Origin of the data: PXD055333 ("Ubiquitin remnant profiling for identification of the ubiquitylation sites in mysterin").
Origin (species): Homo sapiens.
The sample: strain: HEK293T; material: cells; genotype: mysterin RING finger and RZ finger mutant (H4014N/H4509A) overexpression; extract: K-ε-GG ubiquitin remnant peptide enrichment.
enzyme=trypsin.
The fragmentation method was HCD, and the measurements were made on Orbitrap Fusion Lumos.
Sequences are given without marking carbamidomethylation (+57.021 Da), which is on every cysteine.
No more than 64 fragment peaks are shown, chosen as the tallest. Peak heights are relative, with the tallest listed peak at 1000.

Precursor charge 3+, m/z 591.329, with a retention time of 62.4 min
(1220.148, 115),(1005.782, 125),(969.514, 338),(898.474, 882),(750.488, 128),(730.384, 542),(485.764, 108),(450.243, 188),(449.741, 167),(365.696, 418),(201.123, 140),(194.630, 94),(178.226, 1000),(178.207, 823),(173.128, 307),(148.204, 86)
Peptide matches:
- SIVQLYVAPAPEK[GG]SR 90%
Modified residues: a diglycine remnant of ubiquitin on K13; Molecular formula: C79H130N22O24; Theoretical neutral mass: 1770.9628 Da; Backbone bonds with an ion: 4 of 14; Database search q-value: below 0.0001; Protein: Proton-coupled folate transporter (SLC46A1, Q96NT5); Protein's organism: Homo sapiens; Measured neutral mass: 1770.965 Da
Marked peaks:
173.128: a2+
201.123: b2+
365.696: y5++
449.741: y7++
450.243: y7++ M+1
730.384: y5+
898.474: y7+
969.514: y8+